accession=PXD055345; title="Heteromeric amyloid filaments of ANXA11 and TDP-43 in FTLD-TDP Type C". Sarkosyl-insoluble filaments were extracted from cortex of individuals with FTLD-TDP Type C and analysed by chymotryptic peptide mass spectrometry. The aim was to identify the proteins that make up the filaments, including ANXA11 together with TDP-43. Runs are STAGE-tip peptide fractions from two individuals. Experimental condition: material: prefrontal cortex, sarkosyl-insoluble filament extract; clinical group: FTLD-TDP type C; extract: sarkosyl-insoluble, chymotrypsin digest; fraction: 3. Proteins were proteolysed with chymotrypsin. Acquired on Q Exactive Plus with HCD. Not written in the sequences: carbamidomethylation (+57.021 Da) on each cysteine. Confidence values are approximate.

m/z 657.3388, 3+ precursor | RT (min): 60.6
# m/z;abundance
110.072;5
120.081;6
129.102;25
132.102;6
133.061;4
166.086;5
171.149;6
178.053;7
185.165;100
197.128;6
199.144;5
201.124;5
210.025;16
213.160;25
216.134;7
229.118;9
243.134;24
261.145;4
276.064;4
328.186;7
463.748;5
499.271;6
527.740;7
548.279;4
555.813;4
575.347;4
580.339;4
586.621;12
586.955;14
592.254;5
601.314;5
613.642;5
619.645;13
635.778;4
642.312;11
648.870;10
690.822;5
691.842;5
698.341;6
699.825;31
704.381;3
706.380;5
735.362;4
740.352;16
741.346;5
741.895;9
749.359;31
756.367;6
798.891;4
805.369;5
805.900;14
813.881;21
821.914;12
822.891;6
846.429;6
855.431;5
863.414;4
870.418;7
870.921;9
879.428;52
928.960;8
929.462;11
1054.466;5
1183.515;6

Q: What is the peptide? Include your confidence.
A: LVDCADHSRLVESKVEL
ID confidence: near certain, 99%

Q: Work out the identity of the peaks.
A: 110.072 imm H | 132.102 y1 | 185.165 a2 | 201.124 int. VE-CO | 213.160 b2 | 216.134 int. SK | 229.118 int. VE | 243.134 y2-H2O | 261.145 y2 | 276.064 int. DC | 328.186 b3 | 527.740 b9 2+ | 548.279 y14 3+ | 580.339 y10 2+ | 586.621 y15 3+ | 586.955 y15 3+ M+1 | 619.645 y16 3+ | 648.870 y11 2+ | 698.341 b12 2+ | 704.381 y6 | 706.380 y12 2+ | 741.895 y13 2+ | 805.900 b14 2+ | 821.914 y14 2+ | 846.429 b15-H2O 2+ | 855.431 b15 2+ | 870.418 y15-H2O 2+ | 870.921 y15-NH3 2+ | 879.428 y15 2+ | 928.960 y16 2+ | 929.462 y16 2+ M+1 | 1054.466 b9